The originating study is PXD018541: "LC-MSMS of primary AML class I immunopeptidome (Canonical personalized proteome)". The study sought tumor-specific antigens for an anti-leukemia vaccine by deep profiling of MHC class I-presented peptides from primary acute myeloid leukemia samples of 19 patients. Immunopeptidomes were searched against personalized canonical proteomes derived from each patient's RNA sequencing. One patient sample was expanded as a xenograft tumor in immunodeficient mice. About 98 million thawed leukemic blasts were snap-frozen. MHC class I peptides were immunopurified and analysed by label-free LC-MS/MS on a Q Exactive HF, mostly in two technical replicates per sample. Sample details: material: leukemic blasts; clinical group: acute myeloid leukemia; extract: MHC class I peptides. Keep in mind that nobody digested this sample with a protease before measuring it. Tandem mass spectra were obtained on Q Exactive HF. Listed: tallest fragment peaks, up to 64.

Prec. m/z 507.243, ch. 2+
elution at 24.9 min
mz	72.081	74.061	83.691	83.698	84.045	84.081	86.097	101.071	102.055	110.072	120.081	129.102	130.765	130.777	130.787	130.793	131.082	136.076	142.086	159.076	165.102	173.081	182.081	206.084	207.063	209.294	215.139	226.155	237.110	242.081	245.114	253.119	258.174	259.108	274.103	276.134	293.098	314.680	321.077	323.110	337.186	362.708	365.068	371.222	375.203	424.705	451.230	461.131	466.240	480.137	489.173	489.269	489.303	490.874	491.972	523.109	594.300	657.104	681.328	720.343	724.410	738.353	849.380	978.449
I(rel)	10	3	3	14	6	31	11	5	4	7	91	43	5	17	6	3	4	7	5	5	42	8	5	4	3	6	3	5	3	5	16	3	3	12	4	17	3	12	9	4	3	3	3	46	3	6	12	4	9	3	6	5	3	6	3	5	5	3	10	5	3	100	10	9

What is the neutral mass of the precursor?
Using (m/z − 1.00728) × 2, the mass is 1012.471 Da.

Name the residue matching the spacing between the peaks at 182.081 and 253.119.
The distance between the peaks is 71.038, which fits the residue mass of alanine (A), 71.037.

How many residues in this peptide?
Peptide length = 9 residues.

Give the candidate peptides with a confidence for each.
FQGSQGRAY
Match probability: 99%

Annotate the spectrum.
ion	m/z
y1	182.081
y2	253.119
y4	466.240
y5	594.300
y6	681.328
y7	738.353
b2	276.134
y7-18	720.343
y8-17	849.380
y8-18^2	424.705
b2-17	259.108
imm Q-17	84.045
imm Q	101.071
imm F	120.081
imm Y	136.076

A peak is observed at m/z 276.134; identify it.
m/z 276.134, ion b2, the first 2 residues (FQ), charge 1+.

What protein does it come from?
Protein yippee-like 2 (YPEL2, Q96QA6), residues 41 to 49; the same sequence is also encoded elsewhere (other genes: 2).